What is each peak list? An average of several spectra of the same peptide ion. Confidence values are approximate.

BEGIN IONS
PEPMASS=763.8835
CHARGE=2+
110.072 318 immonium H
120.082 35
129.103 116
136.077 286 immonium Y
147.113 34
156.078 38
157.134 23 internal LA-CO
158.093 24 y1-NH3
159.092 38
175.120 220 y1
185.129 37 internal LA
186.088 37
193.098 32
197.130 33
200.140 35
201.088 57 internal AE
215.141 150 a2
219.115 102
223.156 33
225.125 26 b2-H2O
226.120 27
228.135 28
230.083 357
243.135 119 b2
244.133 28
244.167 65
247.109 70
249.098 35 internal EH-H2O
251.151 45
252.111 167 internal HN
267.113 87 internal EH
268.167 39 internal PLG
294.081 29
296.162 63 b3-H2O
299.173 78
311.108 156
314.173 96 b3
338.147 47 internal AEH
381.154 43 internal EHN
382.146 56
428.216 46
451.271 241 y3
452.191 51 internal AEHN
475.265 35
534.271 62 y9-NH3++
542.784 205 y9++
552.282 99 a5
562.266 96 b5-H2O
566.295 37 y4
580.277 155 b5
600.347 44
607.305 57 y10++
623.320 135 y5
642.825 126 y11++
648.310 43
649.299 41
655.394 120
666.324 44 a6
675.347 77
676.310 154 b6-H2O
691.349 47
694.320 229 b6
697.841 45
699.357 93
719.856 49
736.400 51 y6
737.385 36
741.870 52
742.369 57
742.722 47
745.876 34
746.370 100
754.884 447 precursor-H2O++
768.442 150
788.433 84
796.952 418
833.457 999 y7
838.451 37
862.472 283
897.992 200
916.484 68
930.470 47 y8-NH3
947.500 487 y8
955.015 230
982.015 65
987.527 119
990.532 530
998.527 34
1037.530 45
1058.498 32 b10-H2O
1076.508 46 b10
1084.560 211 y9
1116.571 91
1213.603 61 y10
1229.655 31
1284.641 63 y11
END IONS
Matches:
  ELAEHNPLGDYLR, 99%
Elemental formula: C67H103N19O22 | Calculated mass: 1525.7525 Da | Matched intensity: 55% | Cleavages seen: 10 of 12 | Residues the ladder does not order: E1-L2, Y11-L12

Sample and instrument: The sample is from Escherichia coli. Fragmentation | HCD.